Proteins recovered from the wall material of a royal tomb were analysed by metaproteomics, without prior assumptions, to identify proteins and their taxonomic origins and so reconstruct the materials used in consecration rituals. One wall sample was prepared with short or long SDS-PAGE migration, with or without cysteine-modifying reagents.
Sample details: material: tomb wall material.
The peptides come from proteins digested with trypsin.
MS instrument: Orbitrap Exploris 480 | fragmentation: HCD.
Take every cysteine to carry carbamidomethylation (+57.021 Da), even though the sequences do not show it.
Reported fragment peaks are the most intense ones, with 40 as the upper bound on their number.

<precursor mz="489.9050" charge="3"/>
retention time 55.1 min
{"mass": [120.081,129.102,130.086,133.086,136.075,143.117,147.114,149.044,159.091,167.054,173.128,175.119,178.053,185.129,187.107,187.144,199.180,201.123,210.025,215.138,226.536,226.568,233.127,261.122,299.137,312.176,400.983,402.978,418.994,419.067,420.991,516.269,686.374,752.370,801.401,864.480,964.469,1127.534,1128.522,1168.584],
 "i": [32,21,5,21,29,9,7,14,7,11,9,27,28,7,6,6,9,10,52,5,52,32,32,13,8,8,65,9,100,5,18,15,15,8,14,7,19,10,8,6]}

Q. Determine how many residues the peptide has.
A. 13 residues in total.

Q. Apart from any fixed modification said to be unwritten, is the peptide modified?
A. None to report.

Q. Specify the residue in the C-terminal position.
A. It is arginine (R).

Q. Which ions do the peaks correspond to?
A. {"175.119": "y1", "312.176": "y2", "516.269": "y4", "686.374": "y6", "801.401": "y7", "964.469": "y8", "1127.534": "y9", "120.081": "immonium F", "136.075": "immonium Y"}

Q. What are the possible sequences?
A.
1. SGVPYYDGLGFHR | confident, 99%

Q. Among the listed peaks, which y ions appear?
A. y1, y2, y4, y6, y7, y8 and y9.

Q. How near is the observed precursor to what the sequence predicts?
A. Taking 489.9054 as the calculated m/z, the error equals -0.7 ppm.

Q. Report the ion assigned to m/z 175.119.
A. m/z 175.119 corresponds to y1, i.e. the last residue (R), charge 1+.